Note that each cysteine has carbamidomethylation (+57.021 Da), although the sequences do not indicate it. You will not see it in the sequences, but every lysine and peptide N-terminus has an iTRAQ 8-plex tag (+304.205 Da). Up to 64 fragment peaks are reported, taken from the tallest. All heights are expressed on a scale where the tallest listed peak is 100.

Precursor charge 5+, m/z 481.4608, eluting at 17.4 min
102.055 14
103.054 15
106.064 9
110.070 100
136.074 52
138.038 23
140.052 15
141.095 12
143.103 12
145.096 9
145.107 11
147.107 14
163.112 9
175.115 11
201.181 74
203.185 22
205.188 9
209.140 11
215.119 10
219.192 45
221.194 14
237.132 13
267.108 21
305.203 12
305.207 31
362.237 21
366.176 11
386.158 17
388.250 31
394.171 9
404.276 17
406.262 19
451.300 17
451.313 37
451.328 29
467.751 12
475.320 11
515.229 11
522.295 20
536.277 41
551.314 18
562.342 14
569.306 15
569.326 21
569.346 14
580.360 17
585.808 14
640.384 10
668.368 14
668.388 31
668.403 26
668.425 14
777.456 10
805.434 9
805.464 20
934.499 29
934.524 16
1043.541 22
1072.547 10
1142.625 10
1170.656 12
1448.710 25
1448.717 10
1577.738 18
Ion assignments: 110.070 [H immonium] | 136.074 [Y immonium] | 536.277 [b6++] | 451.313 [y1] | 668.388 [b3] | 934.499 [b5] | 1448.710 [b9] | 569.326 [b2] | 805.464 [b4] | 406.262 [b1] | 1577.738 [b10] | 551.314 [b2-H2O] | 580.360 [y2] | 585.808 [b7++] | 562.342 [y2-H2O] | 102.055 [E immonium] | 467.751 [b5++] | 366.176 [internal-VHE] | 777.456 [a4]
Top candidate: TYVHEHVYDEFVEK, 0.99
Modified residues: only the fixed ones | Elemental formula: C97[13C]14H163N25[15N]2O32 | Precursor mass error: +12.8 ppm | Share of listed intensity explained: 40% | From protein: aldehyde dehydrogenase (NAD(+)) (Ahy_A03g011066, A0A445DPK7) | Residues: 371-384 | Protein's organism: Arachis hypogaea | Precursor neutral mass: 2402.268 Da | Order not shown by the fragments: Y8-D9, F11-V12

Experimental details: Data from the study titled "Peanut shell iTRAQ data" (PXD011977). The biological material was derived from Arachis hypogaea. Recorded for this sample: run type: fraction series; material: shell; extract: high-pH reversed-phase peptide fraction; itraq channels: mixed treatment conditions. Proteolysis: trypsin. The instrument used was TripleTOF 5600.